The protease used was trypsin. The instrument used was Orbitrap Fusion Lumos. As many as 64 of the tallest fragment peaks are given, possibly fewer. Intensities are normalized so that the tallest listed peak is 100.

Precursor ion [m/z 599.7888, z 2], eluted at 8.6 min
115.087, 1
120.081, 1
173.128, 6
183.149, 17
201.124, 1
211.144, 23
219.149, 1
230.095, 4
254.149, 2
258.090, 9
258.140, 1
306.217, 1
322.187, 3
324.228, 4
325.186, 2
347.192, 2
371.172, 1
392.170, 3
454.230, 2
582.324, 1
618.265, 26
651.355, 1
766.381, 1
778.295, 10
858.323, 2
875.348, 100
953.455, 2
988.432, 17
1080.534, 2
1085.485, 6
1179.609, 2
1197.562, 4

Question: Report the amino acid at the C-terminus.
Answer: That is arginine (R).

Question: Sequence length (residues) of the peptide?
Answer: The peptide has 10 residues.

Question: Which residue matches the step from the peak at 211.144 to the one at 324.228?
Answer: The residue matching the gap of 113.084 is leucine or isoleucine (L/I), residue mass 113.084.

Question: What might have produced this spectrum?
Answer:
* LPLPC(cam)PEC(cam)GR - 0.99

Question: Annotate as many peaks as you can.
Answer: a2+ (183.149), b2+ (211.144), PC(cam)-CO internal (230.095), PC(cam) internal (258.090), b3-H2O+ (306.217), b3+ (324.228), LPC(cam) internal (371.172), y3+ (392.170), y5+ (618.265), y6+ (778.295), y7-NH3+ (858.323), y7+ (875.348), y8+ (988.432), y9+ (1085.485)

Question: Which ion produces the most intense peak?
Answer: That peak, m/z 875.348, is y7+: the last 7 residues (PCPECGR), charge 1+.